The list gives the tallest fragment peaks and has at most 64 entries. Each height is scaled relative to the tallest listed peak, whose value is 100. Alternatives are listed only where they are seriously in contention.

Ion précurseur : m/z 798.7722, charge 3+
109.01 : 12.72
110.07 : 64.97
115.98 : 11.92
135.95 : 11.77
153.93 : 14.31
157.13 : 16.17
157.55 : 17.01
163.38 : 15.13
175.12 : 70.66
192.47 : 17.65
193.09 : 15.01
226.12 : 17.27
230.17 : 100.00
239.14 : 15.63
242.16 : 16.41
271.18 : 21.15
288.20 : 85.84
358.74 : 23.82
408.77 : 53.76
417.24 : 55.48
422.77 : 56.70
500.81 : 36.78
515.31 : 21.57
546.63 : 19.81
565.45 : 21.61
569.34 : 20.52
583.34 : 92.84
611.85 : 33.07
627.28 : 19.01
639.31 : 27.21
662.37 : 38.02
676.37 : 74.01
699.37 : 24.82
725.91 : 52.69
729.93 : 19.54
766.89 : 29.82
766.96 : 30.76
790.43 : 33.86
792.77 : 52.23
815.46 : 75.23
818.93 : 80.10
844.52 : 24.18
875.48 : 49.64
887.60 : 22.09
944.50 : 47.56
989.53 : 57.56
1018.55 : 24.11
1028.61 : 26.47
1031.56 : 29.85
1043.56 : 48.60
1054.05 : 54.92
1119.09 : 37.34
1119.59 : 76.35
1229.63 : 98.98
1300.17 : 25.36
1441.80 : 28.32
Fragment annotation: y1 +R 175.12 | y2 +I 288.20 | y3 +E 417.24 | y7 815.46 | y8 +E 944.50 | y9 +V 1043.56 | y11 +GE 1229.63 | y16(2+) 1018.55 | b2(2+) +(+229.16)-EK(+229.16) 358.74 | b3 +Q 844.52 | b3(2+) 422.77 | b5 +PS 1028.61 | b6(2+) +H 583.34 | b7(2+) +G 611.85 | b8(2+) +E 676.37 | b9(2+) +V 725.91 | b10(2+) +E 790.43 | b11(2+) +G 818.93 | b12(2+) +L 875.48 | b14(2+) +LD 989.53 | b15(2+) +E 1054.05 | y2-17 271.18 | y14-18(2+) 766.89 | precursor-18(3+) 792.77 | QP internal 226.12 | H immonium 110.07 | tag ion 230.17
Likeliest peptide: (+229.16)-EK(+229.16)QPSHGEVEGLLDEIR - 99%
Modifications: a TMT 6/10/11-plex tag on the N-terminus and a TMT 6/10/11-plex tag on K2
Formula: C98[13C]8H174N26[15N]2O34
Theoretical neutral mass: 2393.2956 Da
Precursor error: -0.4 ppm
Share of listed intensity explained: 67%
Bonds covered: 14 of 16
Protein match: Galectin-3-binding protein (LGALS3BP, A0ABI7Y9R3)
Location: 333-349
Organism: Felis catus

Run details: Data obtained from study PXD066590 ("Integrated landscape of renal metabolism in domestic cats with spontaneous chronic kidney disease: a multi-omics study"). Sample organism: Felis catus. Sample conditions: material: kidney cortex. The protease here was trypsin. Which instrument? Orbitrap Fusion Lumos.